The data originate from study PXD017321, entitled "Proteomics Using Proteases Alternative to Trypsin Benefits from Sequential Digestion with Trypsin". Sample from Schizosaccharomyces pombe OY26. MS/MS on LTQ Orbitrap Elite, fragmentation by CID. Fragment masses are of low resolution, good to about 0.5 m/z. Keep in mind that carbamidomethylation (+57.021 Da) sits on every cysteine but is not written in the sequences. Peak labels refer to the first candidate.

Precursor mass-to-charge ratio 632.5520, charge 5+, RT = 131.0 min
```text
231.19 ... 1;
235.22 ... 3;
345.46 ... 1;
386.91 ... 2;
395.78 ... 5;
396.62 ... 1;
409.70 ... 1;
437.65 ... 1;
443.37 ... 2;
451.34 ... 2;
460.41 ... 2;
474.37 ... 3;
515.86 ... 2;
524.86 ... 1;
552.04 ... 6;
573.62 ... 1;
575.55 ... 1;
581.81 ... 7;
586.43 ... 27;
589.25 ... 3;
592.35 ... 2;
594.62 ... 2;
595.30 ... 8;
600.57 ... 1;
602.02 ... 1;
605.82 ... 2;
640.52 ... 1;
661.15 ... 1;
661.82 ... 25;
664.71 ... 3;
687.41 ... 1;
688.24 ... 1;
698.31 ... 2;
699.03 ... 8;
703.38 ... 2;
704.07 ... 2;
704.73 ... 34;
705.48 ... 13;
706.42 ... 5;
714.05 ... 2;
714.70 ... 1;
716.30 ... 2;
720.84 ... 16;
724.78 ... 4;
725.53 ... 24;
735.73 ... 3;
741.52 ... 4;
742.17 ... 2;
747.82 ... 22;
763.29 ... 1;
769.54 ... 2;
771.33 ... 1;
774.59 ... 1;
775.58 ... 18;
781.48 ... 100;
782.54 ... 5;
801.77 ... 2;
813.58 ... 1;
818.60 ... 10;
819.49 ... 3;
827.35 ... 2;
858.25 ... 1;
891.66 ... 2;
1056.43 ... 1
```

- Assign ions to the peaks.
  474.37: y(4) | 664.71: y(12)++ | 714.05: y(13)++ | 827.35: y(15)++ | 552.04: y(15)+++ | 661.82: y(18)+++ | 704.73: y(19)+++ | 747.82: y(20)+++ | 781.48: y(21)+++ | 705.48: b(6) | 818.60: b(7) | 235.22: a(2) | 775.58: y(21)-H2O+++ or y(21)-NH3+++ | 706.42: b(6) isotope | 819.49: b(7) isotope

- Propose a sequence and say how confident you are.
  DFSKNLITEETVELLVKLAKEANVEGLR
Estimated confidence: very high, 99%

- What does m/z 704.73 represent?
  Ion y(19)+++ is the peak at m/z 704.73: the last 19 residues (ETVELLVKLAKEANVEGLR), charge 3+.

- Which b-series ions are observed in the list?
  b6 and b7.